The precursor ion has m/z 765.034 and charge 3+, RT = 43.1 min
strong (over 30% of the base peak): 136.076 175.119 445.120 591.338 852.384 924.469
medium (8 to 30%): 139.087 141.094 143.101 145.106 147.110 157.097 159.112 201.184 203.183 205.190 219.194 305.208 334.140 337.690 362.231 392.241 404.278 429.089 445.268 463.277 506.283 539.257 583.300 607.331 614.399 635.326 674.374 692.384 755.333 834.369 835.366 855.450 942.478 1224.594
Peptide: [+304.2054]-GTQTYSVLDGDPSENYSR
Chance of being right: 0.99
Also possible: none
Modifications: an iTRAQ 8-plex tag on the N-terminus
Formula: C90[13C]7H149N26[15N]O37
Calculated mass: 2292.0813 Da
Bonds covered: 10 of 17
From protein: DNA mismatch repair protein (Msh6, D4A0U9)
Observed mass: 2292.080 Da
Residues whose order the peaks leave open: V7-D11, S13-E14, N15-S17
Marked peaks: 175.119: y1, 539.257: y4, 755.333: y6, 852.384: y7, 362.231: b1, 463.277: b2, 591.338: b3, 692.384: b4, 855.450: b5, 942.478: b6, 834.369: y7-H2O, 835.366: y7-NH3, 445.268: b2-H2O, 674.374: b4-H2O, 924.469: b6-H2O, 136.076: immonium Y, 305.208: cleaved tag

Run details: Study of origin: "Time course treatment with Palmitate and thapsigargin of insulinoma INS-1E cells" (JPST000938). Species of origin: Rattus rattus. Experimental condition: material: INS-1E insulinoma cells; strain: INS-1E. Protease used: trypsin. Data were collected with HCD fragmentation on LTQ Orbitrap Velos.